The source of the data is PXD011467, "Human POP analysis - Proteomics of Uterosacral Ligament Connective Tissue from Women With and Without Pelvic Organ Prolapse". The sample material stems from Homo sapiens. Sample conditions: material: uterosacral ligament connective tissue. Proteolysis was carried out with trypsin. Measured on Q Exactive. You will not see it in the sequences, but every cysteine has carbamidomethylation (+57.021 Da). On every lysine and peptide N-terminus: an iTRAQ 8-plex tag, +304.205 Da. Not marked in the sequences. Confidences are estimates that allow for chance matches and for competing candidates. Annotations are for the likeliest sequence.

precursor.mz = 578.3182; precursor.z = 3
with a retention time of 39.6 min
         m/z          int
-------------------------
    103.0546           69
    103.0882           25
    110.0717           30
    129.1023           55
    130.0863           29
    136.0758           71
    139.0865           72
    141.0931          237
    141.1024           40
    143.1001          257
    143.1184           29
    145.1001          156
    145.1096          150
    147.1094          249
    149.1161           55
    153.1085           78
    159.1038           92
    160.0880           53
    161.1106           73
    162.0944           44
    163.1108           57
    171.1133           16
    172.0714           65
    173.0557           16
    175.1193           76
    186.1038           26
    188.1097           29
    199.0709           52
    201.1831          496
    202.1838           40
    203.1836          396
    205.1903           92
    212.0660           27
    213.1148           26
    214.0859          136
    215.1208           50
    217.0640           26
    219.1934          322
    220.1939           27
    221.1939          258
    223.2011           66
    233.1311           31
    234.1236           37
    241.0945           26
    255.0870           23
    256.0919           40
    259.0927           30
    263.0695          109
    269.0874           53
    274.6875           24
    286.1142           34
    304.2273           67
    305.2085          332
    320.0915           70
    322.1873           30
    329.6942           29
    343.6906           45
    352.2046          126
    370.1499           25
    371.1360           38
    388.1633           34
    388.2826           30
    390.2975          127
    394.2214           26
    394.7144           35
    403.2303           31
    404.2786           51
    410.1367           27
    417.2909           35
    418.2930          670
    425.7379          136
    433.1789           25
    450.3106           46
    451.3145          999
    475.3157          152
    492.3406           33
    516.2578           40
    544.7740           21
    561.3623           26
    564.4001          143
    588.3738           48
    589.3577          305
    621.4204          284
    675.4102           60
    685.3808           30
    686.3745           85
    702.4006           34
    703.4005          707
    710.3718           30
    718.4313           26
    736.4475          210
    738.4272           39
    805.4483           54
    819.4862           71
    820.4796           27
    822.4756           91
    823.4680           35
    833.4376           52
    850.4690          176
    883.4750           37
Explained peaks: 451.3145 y1 +K, 564.4001 y2 +L, 621.4204 y3 +G, 736.4475 y4 +D, 883.4750 y5 +M[+15.9949], 418.2930 b1 +I, 475.3157 b2 +G, 589.3577 b3 +N, 703.4005 b4 +N, 850.4690 b5 +F, 718.4313 y4-H2O, 819.4862 y5-CH4SO, 686.3745 b4-NH3, 833.4376 b5-NH3, 390.2975 a1, 561.3623 a3, 675.4102 a4, 822.4756 a5, 286.1142 int GNN, 320.0915 int M[+15.9949]DG, 410.1367 int FM[+15.9949]D, 433.1789 int GNNF, 305.2085 tag ion
Leading candidate: IGNNFM[+15.9949]DGLK (0.99)
Elemental formula: C62[13C]14H125N19[15N]2O22S
Monoisotopic mass: 1731.9439 Da
Intensity explained: 45%
Cleavages seen: 9 of 9
Protein: Calponin-1 (CNN1, P51911)
Location: 46-55
Observed mass: 1731.933 Da
Order taken from the database: none